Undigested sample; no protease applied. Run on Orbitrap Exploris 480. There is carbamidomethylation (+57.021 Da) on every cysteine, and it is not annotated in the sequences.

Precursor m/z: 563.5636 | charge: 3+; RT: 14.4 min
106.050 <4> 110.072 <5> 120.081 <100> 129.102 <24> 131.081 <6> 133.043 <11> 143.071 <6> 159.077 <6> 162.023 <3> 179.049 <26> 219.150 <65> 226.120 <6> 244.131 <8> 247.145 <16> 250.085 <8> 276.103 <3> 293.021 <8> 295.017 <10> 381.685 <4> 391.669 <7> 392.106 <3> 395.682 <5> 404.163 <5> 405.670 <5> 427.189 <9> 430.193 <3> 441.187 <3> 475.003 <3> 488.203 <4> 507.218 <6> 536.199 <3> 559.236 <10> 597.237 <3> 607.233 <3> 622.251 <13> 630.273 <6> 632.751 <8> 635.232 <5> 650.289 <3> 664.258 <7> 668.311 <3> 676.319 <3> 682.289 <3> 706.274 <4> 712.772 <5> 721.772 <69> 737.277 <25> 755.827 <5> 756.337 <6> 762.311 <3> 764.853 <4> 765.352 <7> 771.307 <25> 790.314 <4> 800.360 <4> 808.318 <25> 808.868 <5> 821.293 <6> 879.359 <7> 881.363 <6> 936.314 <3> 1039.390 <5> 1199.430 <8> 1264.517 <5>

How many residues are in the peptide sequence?
Number of residues: 14.

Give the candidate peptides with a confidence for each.
FVDKCCAADDKEAC (confidence 0.99)

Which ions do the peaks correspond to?
120.081 = immonium F; 133.043 = immonium C(cam); 179.049 = y1; 219.150 = a2; 244.131 = int DK; 247.145 = b2; 250.085 = y2; 392.106 = int CCA; 404.163 = int DKC; 405.670 = b6++; 430.193 = int ADDK; 441.187 = b7++; 488.203 = int DDKE; 507.218 = y4; 622.251 = y5; 650.289 = b5; 664.258 = y11++; 712.772 = y12-H2O++; 721.772 = y12++; 737.277 = y6; 755.827 = b13++; 762.311 = y13-H2O++; 771.307 = y13++; 790.314 = y7-H2O; 808.318 = y7; 879.359 = y8; 881.363 = b7; 1039.390 = y9; 1199.430 = y10

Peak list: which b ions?
b2, b5, b6, b7 and b13.